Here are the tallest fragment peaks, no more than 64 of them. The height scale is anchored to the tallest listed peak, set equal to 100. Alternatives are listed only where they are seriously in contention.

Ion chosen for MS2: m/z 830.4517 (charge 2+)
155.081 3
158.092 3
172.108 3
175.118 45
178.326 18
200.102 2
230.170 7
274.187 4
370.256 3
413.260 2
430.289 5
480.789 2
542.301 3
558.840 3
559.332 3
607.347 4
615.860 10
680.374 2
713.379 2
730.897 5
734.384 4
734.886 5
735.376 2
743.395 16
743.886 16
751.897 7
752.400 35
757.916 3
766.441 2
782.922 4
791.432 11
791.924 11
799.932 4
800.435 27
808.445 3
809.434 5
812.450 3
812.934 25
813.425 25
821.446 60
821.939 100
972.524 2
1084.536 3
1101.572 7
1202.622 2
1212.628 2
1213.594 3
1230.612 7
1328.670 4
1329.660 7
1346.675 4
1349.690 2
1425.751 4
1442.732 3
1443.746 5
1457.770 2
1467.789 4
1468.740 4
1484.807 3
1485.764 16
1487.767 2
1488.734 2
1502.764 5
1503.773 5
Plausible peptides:
  QATENAK[TMT6plex]EEVRR, confident
PTMs: a TMT 6/10/11-plex tag on K7
Formula: C65[13C]4H119N22[15N]O24
Calculated mass: 1658.8903 Da
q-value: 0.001
Protein: Elongation factor 1-gamma (EEF1G, P26641)
Order taken from the database: Q1-A2, A6-K7
Peak annotations:
mz,ion
158.092,y1-NH3
172.108,a2
175.118,y1
200.102,b2
230.170,intact tag
413.260,y3-NH3
430.289,y3
542.301,y4-NH3
558.840,y7²⁺
559.332,y4
607.347,y8-NH3²⁺
615.860,y8²⁺
680.374,y9²⁺
730.897,y10²⁺
734.384,b11-H2O²⁺
734.886,b11-NH3²⁺
743.395,b11²⁺
757.916,y11-NH3²⁺
821.446,precursor-H2O²⁺
821.939,precursor-NH3²⁺
972.524,b7
1084.536,b8-NH3
1101.572,b8
1202.622,a9
1212.628,b9-H2O
1213.594,b9-NH3
1230.612,b9
1329.660,b10
1467.789,b11-H2O
1468.740,b11-NH3
1485.764,b11

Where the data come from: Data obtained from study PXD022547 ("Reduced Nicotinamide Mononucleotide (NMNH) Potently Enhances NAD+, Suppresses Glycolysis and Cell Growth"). The biological source of the sample is Homo sapiens. The protease here was trypsin. Measured on Orbitrap Fusion Lumos (HCD).